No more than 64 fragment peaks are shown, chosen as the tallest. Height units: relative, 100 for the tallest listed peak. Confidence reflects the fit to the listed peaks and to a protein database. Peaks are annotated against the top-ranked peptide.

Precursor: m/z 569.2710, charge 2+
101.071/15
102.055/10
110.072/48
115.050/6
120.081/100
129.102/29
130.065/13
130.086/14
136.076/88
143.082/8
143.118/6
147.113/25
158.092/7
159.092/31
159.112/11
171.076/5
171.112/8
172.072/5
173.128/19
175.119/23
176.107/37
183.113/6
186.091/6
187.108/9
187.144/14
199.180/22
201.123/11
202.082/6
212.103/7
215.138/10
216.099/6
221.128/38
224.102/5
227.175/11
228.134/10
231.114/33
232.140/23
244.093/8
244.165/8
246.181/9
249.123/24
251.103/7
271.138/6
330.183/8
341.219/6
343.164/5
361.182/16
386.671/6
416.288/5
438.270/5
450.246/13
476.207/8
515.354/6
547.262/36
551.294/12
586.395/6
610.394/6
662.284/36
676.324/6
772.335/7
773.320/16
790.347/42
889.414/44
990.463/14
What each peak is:
imm. Q: 101.071
imm. E: 102.055
imm. F: 120.081
y1-NH3: 158.092
imm. W: 159.092
int. TV-CO: 173.128
y1: 175.119
int. TV-H2O: 183.113
int. TV: 201.123
int. QD-CO: 216.099
a2: 221.128
int. VQ: 228.134
b2-H2O: 231.114
y2: 232.140
int. QD: 244.093
b2: 249.123
b3-H2O: 330.183
y3: 361.182
y6-H2O(2+): 386.671
y4: 547.262
y5: 662.284
y6-H2O: 772.335
y6-NH3: 773.320
y6: 790.347
y7: 889.414
y8: 990.463
Peptide: FTVQDWEGR (confident)
Mods: none
Theoretical neutral mass: 1136.5251 Da
Mass error: +2.1 ppm
Explained intensity: 54%
Bonds covered: 8 of 8
Protein: Cyclin-K (CycK, Q961D1)
Neutral mass: 1136.527 Da

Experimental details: Organism of origin: Drosophila melanogaster. Enzyme: trypsin. The mass spectrometer used was Q Exactive, with HCD as the fragmentation method.